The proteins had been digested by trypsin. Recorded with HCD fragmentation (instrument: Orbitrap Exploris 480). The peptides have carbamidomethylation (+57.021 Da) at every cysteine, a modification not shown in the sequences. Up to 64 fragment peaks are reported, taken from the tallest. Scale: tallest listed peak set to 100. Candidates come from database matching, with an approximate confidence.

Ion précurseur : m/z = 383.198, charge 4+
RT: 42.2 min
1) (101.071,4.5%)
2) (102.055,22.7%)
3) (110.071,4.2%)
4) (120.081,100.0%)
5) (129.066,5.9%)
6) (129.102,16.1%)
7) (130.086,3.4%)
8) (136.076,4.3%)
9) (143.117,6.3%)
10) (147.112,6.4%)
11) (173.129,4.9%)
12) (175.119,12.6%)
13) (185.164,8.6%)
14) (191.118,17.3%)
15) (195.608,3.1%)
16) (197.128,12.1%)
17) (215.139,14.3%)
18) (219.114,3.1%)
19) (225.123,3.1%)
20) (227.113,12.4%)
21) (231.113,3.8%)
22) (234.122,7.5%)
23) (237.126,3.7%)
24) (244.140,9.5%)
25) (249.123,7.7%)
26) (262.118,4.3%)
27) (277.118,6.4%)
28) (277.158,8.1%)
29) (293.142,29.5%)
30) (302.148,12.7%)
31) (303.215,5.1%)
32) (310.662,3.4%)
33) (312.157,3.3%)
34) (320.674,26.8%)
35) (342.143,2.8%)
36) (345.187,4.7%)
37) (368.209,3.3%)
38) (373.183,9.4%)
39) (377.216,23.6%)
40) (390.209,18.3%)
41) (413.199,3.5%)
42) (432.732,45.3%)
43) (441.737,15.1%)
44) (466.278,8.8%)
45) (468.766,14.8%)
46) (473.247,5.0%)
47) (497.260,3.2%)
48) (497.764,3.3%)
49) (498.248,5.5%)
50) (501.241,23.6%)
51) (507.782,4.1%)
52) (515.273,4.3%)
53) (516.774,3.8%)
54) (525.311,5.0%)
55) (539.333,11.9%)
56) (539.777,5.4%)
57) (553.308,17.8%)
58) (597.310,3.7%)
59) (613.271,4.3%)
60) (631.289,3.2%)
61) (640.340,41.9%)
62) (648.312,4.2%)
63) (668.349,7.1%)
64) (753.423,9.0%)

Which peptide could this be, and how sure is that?
SREQFELSSYKR [99%]

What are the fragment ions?
- 175.119: y1
- 303.215: y2
- 466.278: y3
- 553.308: y4
- 277.158: y4++
- 640.340: y5
- 320.674: y5++
- 753.423: y6
- 377.216: y6++
- 441.737: y7++
- 515.273: y8++
- 244.140: b2
- 373.183: b3
- 501.241: b4
- 648.312: b5
- 312.157: y5-NH3++
- 368.209: y6-H2O++
- 432.732: y7-H2O++
- 227.113: b2-NH3
- 631.289: b5-NH3
- 345.187: a3
- 473.247: a4
- 249.123: FE-CO internal
- 277.118: FE internal
- 101.071: Imm-Q
- 102.055: Imm-E
- 120.081: Imm-F
- 136.076: Imm-Y

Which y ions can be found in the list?
y1, y2, y3, y4, y5, y6, y7 and y8.